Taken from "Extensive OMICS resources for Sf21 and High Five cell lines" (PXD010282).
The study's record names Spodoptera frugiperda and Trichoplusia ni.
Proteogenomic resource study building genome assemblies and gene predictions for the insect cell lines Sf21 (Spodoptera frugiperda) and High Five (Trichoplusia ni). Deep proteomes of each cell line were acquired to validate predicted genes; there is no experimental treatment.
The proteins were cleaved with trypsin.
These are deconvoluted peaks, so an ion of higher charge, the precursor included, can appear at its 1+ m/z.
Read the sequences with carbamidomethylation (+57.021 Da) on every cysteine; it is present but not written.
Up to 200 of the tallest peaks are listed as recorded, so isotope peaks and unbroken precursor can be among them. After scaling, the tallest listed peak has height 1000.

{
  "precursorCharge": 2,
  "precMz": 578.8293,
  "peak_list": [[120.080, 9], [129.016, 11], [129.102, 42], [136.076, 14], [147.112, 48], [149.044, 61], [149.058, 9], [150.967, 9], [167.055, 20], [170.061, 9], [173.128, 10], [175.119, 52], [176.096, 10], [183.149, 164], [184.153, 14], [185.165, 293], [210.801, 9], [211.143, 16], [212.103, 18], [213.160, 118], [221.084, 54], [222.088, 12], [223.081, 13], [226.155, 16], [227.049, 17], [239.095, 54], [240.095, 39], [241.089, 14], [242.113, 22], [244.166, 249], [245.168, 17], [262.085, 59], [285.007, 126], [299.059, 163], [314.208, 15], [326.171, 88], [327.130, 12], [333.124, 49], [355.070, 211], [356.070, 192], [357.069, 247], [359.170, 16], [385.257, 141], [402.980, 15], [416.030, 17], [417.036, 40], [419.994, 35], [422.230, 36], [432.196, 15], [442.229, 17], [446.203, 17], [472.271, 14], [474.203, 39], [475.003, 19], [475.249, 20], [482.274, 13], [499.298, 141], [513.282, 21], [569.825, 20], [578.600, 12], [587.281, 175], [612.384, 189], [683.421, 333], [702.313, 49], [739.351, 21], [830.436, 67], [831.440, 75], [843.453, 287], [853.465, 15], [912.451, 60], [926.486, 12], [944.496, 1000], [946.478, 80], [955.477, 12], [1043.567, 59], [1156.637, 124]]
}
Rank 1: LVTCALNPLR (99%)
Modifications: only the fixed ones | Molecular formula: C50H89N15O14S | Calculated mass: 1155.6434 Da | Bonds covered: 8 of 9 | Precursor neutral mass: 1155.644 Da | Stretches of unproven order: P8-L9
Ions assigned: 175.12 y1 | 183.15 int PL-CO | 184.15 int PL-CO isotope | 185.17 a2 | 211.14 int PL | 212.10 int NP | 213.16 b2 | 262.09 int TC | 314.21 b3 | 333.12 int TCA | 385.26 y3 | 422.23 y7 2+ | 446.20 int TCAL | 482.27 y4-NH3 | 499.30 y4 | 513.28 y9-H2O 2+ | 569.83 precursor-H2O 2+ | 612.38 y5 | 683.42 y6 | 843.45 y7 | 926.49 y8-H2O | 944.50 y8 | 1043.57 y9